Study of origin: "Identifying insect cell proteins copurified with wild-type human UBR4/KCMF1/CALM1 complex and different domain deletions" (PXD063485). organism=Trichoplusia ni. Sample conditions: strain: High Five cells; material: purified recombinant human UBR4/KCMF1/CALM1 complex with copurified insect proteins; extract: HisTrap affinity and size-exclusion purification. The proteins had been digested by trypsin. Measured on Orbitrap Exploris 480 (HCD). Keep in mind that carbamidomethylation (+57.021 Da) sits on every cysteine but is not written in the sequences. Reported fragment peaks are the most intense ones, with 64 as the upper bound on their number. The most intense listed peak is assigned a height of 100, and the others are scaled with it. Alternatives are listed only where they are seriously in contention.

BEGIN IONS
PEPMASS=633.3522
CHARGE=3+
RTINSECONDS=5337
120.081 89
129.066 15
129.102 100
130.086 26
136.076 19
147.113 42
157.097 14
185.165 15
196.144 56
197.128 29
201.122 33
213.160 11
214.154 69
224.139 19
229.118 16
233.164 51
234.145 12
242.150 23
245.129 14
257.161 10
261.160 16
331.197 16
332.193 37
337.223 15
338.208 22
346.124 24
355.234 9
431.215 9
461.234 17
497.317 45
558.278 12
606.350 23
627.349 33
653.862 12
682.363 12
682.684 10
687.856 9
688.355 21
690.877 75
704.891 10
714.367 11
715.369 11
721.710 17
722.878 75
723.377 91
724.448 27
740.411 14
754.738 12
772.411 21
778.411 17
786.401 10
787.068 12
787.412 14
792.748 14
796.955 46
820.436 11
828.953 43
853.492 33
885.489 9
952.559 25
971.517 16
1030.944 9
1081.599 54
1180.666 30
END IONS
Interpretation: QILVPIRLDM(+15.99)EIEGQK
Certainty: good, 90%
Modified residues: oxidation on M10
Precursor mass error: +0.3 ppm
Matched intensity: 51%
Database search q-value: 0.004
Protein: SWI/SNF-related matrix-associated actin-dependent regulator of chromatin subfamily B member 1-A isoform X1 (LOC113503098, A0A7E5WKR5)
Observed mass: 1897.035 Da
Peaks accounted for: {"y1-H2O": 129.10, "y12^2 13C": 723.38, "y12-CH4SO^2": 690.88, "y12^2": 722.88, "a2": 214.15, "y14-CH4SO^2": 796.96, "y14^2": 828.95, "y1": 147.11, "y3": 332.19, "y15-CH4SO^2": 853.49, "parent-H2O^3": 627.35, "y1-NH3": 130.09, "b2": 242.15, "b3-NH3": 338.21, "y13^2": 772.41, "b2-H2O": 224.14, "y4": 461.23, "b3-H2O": 337.22, "y13-CH4SO^2": 740.41, "b11-H2O^2": 653.86, "y14-NH3^2": 820.44, "y12-NH3^2": 714.37, "y2-H2O": 257.16, "y7-CH4SO": 786.40, "y15^2": 885.49, "b3": 355.23}